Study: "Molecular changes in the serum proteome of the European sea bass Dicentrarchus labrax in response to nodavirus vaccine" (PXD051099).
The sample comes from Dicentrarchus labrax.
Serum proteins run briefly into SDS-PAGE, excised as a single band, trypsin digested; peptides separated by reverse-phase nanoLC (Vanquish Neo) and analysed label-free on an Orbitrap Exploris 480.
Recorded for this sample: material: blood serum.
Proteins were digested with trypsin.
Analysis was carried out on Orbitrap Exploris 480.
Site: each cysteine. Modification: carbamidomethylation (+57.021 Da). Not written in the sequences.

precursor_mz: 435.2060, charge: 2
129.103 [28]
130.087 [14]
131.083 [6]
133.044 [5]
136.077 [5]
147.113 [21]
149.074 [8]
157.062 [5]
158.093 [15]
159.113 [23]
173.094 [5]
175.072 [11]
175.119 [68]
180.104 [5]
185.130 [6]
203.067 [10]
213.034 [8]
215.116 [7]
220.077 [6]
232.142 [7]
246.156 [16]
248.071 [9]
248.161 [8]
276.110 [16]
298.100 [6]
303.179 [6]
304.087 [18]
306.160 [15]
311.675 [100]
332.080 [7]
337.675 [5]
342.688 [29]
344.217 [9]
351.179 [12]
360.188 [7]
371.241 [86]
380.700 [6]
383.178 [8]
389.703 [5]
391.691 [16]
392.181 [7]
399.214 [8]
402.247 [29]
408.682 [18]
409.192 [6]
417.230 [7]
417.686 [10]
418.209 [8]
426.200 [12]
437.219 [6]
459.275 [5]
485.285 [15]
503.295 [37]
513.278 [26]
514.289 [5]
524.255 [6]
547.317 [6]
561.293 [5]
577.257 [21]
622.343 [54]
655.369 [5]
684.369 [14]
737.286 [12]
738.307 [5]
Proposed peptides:
- CSYRGAR | 0.85
- CYSRAGR | 0.05
The fragments do not clearly separate these candidates.
Mods: only the fixed ones
Elemental formula: C34H56N14O11S
Precursor mass error: +0.1 ppm
Explained intensity: 31%
Backbone bonds with an ion: 5 of 6
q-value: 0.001
Fragment assignments (first sequence): 311.675 -> y5++, 175.119 -> y1+, 622.343 -> y5+, 246.156 -> y2+, 158.093 -> y1-NH3+, 426.200 -> precursor-H2O++, 248.071 -> b2+, 220.077 -> a2+, 303.179 -> y3+, 133.044 -> a1+, 459.275 -> y4+, 136.077 -> immonium Y